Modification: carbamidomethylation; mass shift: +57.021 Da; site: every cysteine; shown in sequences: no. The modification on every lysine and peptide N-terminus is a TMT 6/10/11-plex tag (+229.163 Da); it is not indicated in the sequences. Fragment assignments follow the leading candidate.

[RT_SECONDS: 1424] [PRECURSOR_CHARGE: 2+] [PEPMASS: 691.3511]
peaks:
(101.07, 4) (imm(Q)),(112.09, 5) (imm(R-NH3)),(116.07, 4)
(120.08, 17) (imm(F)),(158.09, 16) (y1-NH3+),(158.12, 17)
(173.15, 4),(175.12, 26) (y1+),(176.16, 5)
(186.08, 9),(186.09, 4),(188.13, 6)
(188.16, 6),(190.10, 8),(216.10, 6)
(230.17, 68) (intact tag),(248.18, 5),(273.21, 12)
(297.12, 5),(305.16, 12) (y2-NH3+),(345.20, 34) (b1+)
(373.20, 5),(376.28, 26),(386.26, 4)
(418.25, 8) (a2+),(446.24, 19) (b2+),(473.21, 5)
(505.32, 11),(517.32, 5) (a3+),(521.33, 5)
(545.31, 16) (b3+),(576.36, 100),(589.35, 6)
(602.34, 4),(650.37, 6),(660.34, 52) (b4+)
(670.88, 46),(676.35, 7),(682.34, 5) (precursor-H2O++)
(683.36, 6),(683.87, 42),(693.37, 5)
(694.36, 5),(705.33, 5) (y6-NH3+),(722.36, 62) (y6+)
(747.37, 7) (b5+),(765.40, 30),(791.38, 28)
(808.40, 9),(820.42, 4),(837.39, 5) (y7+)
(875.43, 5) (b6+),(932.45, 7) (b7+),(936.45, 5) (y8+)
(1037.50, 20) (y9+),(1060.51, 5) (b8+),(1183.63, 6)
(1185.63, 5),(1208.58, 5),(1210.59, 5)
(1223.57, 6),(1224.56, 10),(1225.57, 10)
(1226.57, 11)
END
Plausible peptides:
1. DTVDSQGQFR, probability 99%
Modifications: only the fixed ones; Elemental formula: C55[13C]4H93N16[15N]O21; Calculated monoisotopic mass: 1380.6836 Da; Precursor error: +2.9 ppm; Bond coverage: 9 of 9; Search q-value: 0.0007; Taxon: Mus musculus; Precursor neutral mass: 1380.688 Da; Order not shown by the fragments: none

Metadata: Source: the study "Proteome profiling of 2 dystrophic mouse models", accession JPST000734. The sample analysed here came from Mus musculus. The sample: strain: C57BL/6 background; material: tibialis anterior muscle; health: mixed: healthy and Duchenne muscular dystrophy models; time: 80 weeks of age; multiplexed genotypes: wild type, mdx, mdx52 (3 mice each); fraction: IEF fraction 19. Proteins were cut into peptides with trypsin. Run on Q Exactive, fragmented with HCD.